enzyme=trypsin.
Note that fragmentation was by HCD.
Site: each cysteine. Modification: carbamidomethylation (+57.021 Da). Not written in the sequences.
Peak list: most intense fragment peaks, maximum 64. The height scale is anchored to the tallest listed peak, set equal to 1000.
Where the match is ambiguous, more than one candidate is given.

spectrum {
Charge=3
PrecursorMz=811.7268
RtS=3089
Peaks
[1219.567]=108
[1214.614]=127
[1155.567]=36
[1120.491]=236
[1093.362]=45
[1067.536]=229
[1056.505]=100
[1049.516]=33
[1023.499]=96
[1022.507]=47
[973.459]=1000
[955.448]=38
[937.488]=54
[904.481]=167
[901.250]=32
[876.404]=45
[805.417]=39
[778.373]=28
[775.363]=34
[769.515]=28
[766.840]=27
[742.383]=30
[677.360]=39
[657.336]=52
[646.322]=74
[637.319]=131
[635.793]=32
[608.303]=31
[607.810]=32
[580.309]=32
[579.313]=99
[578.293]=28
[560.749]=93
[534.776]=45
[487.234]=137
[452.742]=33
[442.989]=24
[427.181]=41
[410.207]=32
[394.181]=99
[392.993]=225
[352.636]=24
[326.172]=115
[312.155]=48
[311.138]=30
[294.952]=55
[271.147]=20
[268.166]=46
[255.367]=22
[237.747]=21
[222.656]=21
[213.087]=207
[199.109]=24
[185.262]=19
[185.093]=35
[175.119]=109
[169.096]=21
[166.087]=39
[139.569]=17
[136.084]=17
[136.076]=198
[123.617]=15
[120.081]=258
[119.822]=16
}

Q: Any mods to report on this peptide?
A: Yes. Modification list: oxidation on M13.

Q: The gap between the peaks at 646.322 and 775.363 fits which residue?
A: Peak-to-peak difference 129.041; matches glutamate (E), residue mass 129.043.

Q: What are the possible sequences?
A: DPIPDVPAVYFVM(ox)PTEENIDR (0.99)

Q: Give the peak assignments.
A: y(8) 973.459, immonium F 120.081, y(9) 1120.491, b(10) 1067.536, b(2) 213.087, immonium Y 136.076, b(9) 904.481, y(8)^2 487.234, b(6) 637.319, b(11) 1214.614, b(3) 326.172, y(1) 175.119, y(10) 1219.567, y(9)-64 1056.505, FVM(ox) internal 394.181, PDVPAV internal 579.313, y(9)^2 560.749, y(5) 646.322, PDV internal 312.155, VPA internal 268.166, y(7) 876.404, b(8) 805.417, y(8)-18 955.448, y(10)-64 1155.567, a(2) 185.093, y(6) 775.363, VYF internal 410.207, YF internal 311.138, PT internal 199.109, PA internal 169.096

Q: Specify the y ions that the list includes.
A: y1, y5, y6, y7, y8, y9 and y10.